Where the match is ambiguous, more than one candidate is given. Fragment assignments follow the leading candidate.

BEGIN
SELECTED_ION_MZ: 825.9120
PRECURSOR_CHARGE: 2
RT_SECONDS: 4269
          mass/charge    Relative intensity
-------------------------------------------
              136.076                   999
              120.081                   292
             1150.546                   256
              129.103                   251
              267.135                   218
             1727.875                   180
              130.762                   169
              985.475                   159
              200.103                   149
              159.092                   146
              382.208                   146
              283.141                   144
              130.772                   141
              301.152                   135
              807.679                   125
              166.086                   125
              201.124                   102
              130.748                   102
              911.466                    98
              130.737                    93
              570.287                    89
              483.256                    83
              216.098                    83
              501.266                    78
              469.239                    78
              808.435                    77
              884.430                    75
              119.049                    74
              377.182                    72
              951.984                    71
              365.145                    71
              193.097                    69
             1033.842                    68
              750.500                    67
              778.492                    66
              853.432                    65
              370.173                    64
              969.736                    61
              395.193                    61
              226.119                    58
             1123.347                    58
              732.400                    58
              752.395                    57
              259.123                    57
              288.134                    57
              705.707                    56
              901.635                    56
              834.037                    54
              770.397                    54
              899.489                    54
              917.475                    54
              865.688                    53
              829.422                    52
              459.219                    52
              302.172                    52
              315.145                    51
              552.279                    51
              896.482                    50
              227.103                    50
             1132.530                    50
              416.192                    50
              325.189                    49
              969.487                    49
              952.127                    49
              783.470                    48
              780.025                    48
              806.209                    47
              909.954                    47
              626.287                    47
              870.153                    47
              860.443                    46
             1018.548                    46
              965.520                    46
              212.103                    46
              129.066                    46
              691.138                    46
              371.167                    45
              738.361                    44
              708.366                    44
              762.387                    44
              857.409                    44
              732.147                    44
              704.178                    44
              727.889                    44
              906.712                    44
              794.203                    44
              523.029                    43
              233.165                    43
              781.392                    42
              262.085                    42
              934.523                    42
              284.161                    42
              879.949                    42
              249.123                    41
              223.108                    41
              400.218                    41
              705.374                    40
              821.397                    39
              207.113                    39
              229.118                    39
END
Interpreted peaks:
| m/z | ion |
|---|---|
| 166.086 | y1 |
| 267.135 | y2 |
| 395.193 | y3 |
| 781.392 | y6 |
| 1150.546 | y10 |
| 200.103 | b2 |
| 301.152 | b3 |
| 400.218 | b4 |
| 501.266 | b5 |
| 969.487 | b10 |
| 249.123 | y2-H2O |
| 377.182 | y3-H2O |
| 1132.530 | y10-H2O |
| 283.141 | b3-H2O |
| 382.208 | b4-H2O |
| 483.256 | b5-H2O |
| 284.161 | int TVT-H2O |
| 302.172 | int TVT |
| 370.173 | int PSGQ |
| 416.192 | int TWQ |
| 469.239 | int PSGQV |
| 570.287 | int PSGQVT |
| 120.081 | F immonium |
| 159.092 | W immonium |
ID: AQTVTPSGQVTWQTF 0.99
Mass error: +2.7 ppm | Intensity explained: 30% | Bond coverage: 9 of 14 | Taxon: Homo sapiens | Neutral mass: 1649.809 Da

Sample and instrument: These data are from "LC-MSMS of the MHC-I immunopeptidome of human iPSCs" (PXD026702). Species sampled: Homo sapiens. Experimental condition: strain: Fibro-iPSC; material: cells; treatment: untreated; extract: MHC class I immunoprecipitation (W6/32). Protease: none. Measured on Q Exactive HF.